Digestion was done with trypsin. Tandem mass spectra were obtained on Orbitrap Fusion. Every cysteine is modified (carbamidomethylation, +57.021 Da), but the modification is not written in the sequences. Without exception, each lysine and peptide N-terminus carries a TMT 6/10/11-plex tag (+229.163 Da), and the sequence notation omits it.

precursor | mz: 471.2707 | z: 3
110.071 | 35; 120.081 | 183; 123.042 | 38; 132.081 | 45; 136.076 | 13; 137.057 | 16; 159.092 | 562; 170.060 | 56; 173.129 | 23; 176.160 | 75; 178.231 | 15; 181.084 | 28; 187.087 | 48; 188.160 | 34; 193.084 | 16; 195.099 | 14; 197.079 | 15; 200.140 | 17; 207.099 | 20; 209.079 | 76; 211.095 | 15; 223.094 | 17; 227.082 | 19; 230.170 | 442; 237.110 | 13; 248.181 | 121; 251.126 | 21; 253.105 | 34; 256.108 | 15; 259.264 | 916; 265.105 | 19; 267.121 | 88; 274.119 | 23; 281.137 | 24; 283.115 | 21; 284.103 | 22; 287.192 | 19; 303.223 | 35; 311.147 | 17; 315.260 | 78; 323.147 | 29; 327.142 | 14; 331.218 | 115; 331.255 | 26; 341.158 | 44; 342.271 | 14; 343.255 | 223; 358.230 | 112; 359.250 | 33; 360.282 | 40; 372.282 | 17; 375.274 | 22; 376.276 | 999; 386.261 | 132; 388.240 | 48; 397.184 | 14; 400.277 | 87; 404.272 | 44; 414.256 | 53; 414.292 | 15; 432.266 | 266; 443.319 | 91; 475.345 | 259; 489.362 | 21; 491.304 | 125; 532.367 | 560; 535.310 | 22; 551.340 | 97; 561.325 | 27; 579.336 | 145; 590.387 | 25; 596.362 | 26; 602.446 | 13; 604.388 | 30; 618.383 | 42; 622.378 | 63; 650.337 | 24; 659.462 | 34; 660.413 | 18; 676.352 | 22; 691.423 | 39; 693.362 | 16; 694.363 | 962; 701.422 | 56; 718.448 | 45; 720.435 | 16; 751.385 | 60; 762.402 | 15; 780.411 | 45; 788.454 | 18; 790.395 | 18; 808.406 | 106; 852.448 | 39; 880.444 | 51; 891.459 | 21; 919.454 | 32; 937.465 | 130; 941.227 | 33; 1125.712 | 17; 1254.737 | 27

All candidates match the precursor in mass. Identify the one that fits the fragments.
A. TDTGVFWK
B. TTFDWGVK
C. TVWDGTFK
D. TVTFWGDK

Answer: B

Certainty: 0.99
Matched peaks:
376.28: y(1)
475.35: y(2)
532.37: y(3)
718.45: y(4)
331.22: b(1)
432.27: b(2)
579.34: b(3)
694.36: b(4)
880.44: b(5)
937.47: b(6)
359.25: y(1)-NH3
701.42: y(4)-NH3
414.26: b(2)-H2O
561.33: b(3)-H2O
676.35: b(4)-H2O
919.45: b(6)-H2O
303.22: a(1)
404.27: a(2)
551.34: a(3)
852.45: a(5)
120.08: immonium F
159.09: immonium W
230.17: cleaved tag